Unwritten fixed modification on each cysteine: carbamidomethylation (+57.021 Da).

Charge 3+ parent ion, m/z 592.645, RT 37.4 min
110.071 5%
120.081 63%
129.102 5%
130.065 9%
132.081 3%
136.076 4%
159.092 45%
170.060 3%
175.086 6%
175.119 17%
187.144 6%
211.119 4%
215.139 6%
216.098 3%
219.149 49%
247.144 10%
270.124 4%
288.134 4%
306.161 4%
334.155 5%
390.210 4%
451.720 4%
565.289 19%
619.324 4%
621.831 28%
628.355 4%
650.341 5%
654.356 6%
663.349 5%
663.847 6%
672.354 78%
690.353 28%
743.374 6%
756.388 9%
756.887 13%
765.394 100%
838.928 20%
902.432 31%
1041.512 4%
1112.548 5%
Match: VFWTLARPDATQSQR
Match confidence: 99%
Modified residues: none | Share of listed intensity explained: 90% | Measured neutral mass: 1774.913 Da | Order not shown by the fragments: A6-R7, P8-D9, A10-Q12, S13-Q14
Interpreted peaks: 175.119 -> y1 | 390.210 -> y3 | 690.353 -> y6 | 902.432 -> y8 | 451.720 -> y8++ | 565.289 -> y10++ | 621.831 -> y11++ | 672.354 -> y12++ | 765.394 -> y13++ | 838.928 -> y14++ | 247.144 -> b2 | 1041.512 -> y9-NH3 | 1112.548 -> y10-NH3 | 663.349 -> y12-H2O++ | 663.847 -> y12-NH3++ | 756.388 -> y13-H2O++ | 756.887 -> y13-NH3++ | 219.149 -> a2 | 187.144 -> int. TL-CO | 215.139 -> int. TL | 216.098 -> int. QS | 270.124 -> int. WT-H2O | 288.134 -> int. WT | 306.161 -> int. FW-CO | 334.155 -> int. FW | 120.081 -> imm(F) | 159.092 -> imm(W)

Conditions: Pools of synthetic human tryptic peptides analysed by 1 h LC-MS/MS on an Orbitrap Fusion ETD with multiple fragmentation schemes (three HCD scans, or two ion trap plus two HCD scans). Recorded for this sample: run type: standard. The data were collected using HCD fragmentation. Sample: chemically synthesised peptides.